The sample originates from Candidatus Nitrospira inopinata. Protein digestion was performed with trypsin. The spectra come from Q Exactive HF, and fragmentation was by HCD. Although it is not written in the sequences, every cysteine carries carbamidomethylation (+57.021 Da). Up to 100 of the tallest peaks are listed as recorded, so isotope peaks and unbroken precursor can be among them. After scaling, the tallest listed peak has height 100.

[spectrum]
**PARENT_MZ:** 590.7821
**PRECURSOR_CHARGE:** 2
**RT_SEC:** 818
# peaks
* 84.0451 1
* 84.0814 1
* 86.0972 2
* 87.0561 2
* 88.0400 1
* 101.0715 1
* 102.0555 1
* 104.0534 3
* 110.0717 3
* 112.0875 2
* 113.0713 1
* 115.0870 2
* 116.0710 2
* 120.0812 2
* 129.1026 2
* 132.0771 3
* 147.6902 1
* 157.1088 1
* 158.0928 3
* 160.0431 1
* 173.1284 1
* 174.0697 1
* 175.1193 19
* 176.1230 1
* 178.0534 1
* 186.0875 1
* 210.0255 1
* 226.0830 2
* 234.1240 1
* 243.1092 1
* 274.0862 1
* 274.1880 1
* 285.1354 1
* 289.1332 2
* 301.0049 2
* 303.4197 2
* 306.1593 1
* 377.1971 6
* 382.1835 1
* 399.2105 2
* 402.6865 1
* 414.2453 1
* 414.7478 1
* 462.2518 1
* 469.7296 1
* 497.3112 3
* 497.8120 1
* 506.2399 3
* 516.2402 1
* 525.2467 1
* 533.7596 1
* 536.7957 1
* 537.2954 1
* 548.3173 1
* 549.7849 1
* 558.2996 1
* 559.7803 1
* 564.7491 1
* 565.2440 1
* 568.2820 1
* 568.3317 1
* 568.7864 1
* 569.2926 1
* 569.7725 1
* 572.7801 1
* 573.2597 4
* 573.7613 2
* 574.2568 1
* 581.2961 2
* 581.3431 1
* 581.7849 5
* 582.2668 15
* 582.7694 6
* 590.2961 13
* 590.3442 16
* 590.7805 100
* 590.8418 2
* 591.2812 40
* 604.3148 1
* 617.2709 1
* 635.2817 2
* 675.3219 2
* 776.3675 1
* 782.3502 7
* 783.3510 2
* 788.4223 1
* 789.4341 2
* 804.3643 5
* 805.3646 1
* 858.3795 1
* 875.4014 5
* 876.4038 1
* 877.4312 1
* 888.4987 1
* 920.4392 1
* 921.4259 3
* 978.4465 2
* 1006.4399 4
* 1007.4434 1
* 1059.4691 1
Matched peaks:
175.1193 y1
306.1593 y2
377.1971 y3
506.2399 y4
635.2817 y5
782.3502 y6
469.7296 y7++
533.7596 y8++
243.1092 b2
399.2105 b3
675.3219 b5
804.3643 b6
402.6865 b6++
875.4014 b7
1006.4399 b8
157.1088 y1-H2O
158.0928 y1-NH3
289.1332 y2-NH3
617.2709 y5-H2O
920.4392 y7-H2O
921.4259 y7-NH3
525.2467 y8-NH3++
226.0830 b2-NH3
382.1835 b3-NH3
858.3795 b7-NH3
87.0561 a1
776.3675 a6
978.4465 a8
582.2668 precursor-NH3++
590.7805 precursor++
84.0451 E-H2O immonium
101.0715 Q immonium
102.0555 E immonium
104.0534 M immonium
112.0875 R-NH3 immonium
120.0812 F immonium
176.1230 y1 iso1
582.7694 precursor-NH3++ iso1
591.2812 precursor++ iso1
783.3510 y6 iso1
805.3646 b6 iso1
876.4038 b7 iso1
1007.4434 b8 iso1
Peptide call: NQRFEEAMR - very strong
PTMs: none | Error: +3.5 ppm | Explained intensity: 71% | Bond coverage: 8 of 8 | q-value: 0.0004 | Protein: Virulence plasmid A protein (NITINOP_2119, A0A0S4KRL0) | Taxon: Candidatus Nitrospira | Precursor neutral mass: 1179.550 Da | Stretches of unproven order: none